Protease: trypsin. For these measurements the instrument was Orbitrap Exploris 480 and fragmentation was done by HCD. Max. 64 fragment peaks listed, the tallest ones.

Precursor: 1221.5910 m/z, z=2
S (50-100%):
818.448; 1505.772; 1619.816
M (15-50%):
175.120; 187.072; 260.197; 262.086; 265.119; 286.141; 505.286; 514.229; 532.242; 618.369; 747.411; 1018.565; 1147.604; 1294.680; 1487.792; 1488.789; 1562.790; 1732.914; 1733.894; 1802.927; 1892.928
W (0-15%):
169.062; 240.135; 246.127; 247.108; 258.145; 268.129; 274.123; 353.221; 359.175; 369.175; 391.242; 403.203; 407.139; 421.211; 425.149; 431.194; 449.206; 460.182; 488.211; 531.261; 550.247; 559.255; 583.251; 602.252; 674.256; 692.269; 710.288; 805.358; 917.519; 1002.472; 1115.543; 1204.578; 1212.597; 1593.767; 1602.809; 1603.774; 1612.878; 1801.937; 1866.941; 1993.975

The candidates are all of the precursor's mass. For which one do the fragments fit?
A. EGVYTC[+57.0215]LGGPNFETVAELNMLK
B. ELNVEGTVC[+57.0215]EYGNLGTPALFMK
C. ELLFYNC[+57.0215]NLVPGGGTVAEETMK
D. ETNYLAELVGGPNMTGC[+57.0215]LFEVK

Choose A, EGVYTC[+57.0215]LGGPNFETVAELNMLK. b and y ion matches: 21 for A, 1 for B, 0 for C and 0 for D.

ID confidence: confident, 99%
Annotated peaks: 169.062 b2-H2O, 187.072 b2, 246.127 C[+57.0215]L-CO internal, 247.108 YT-H2O internal, 258.145 a3, 260.197 y2, 262.086 TC[+57.0215] internal, 265.119 YT internal, 268.129 b3-H2O, 274.123 C[+57.0215]L internal, 286.141 b3, 359.175 PNF internal, 391.242 y3, 407.139 YTC[+57.0215]-H2O internal, 421.211 a4, 425.149 YTC[+57.0215] internal, 431.194 b4-H2O, 449.206 b4, 505.286 y4, 532.242 b5-H2O, 550.247 b5, 618.369 y5, 692.269 b6-H2O, 710.288 b6, 747.411 y6, 805.358 b7-H2O, 818.448 y7, 917.519 y8, 1018.565 y9, 1147.604 y10, 1212.597 parent-H2O++, 1294.680 y11, 1505.772 y13, 1562.790 y14, 1602.809 y15-NH3, 1619.816 y15, 1732.914 y16, 1892.928 y17, 1993.975 y18